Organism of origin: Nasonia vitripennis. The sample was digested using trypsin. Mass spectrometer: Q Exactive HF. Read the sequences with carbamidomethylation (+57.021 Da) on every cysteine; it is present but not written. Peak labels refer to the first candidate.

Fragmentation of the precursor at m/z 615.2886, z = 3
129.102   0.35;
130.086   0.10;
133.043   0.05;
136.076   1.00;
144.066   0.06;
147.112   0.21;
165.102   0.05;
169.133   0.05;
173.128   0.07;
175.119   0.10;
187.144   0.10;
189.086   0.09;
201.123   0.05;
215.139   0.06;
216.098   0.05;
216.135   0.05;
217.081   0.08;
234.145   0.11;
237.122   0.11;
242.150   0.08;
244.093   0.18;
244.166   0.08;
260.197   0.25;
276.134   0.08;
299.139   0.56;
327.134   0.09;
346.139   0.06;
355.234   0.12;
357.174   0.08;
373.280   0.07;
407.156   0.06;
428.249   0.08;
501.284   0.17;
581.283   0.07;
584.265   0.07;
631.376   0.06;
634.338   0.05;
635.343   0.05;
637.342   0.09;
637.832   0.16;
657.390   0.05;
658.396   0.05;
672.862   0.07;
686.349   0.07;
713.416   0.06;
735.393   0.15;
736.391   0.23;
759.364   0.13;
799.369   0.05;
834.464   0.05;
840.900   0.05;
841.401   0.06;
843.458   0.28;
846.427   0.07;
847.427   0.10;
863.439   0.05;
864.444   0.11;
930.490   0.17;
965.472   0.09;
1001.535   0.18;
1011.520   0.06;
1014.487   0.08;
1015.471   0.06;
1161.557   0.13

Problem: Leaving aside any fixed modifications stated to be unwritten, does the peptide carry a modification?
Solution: No.

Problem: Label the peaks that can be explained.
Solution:
y1 +K: 147.112
y2 +L: 260.197
y5 +QKD: 631.376
y7 +PD: 843.458
y8 +S: 930.490
y9 +A: 1001.535
y10 +C: 1161.557
y10^2+: 581.283
y11^2+ +L: 637.832
y13^2+ +NE: 759.364
y14^2+ +Y: 840.900
b2 +YY: 327.134
y1-H2O: 129.102
y1-NH3: 130.086
a2: 299.139
int NE-CO: 216.098
int NE: 244.093
int NEL: 357.174
int YNE: 407.156
int PDQKD: 584.265
imm(C(cam)): 133.043
imm(Y): 136.076
y14^2+ M+1: 841.401

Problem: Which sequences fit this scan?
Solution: {"YYNELCASPDQKDLK": "very high"}